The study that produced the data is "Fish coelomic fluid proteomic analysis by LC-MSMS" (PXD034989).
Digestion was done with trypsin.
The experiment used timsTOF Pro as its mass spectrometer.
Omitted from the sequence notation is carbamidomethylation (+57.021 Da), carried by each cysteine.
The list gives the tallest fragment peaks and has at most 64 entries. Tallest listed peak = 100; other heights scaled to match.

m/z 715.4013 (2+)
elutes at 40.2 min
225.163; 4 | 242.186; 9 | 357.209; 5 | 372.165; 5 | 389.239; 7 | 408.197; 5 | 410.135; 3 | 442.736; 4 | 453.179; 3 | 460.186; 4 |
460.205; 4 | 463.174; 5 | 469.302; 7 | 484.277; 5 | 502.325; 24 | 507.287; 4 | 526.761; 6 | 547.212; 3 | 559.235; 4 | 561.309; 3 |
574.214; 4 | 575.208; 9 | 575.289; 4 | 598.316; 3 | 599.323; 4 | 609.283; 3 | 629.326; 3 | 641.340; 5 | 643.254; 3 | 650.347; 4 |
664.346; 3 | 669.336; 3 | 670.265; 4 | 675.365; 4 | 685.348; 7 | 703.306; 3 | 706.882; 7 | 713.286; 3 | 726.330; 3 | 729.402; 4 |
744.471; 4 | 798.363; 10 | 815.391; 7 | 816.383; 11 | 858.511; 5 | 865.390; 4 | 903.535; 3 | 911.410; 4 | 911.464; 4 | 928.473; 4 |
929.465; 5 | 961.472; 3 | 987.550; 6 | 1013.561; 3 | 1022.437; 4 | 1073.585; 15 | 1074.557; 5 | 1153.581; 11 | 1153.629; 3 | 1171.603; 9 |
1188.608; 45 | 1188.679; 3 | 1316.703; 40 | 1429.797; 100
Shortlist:
* LKDSENQILELK, firm
Modified residues: none
Molecular formula: C62H108N16O22
Theoretical neutral mass: 1428.7824 Da
Precursor mass error: +3.9 ppm
Intensity explained: 62%
Precursor neutral mass: 1428.788 Da
Peak annotations: b(2)-NH3 = 225.163, b(2) = 242.186, b(3) = 357.209, y(3) = 389.239, b(7)^2 = 408.197, internal KDSE = 460.205, internal ILEL = 469.302, internal QILE = 484.277, y(4) = 502.325, y(11)-NH3^2 = 650.347, p-NH3^2 = 706.882, b(7)-NH3 = 798.363, b(7) = 815.391, b(8) = 928.473, y(9) = 1073.585, b(10)-NH3 = 1153.581, y(10) = 1188.608, y(11) = 1316.703, p = 1429.797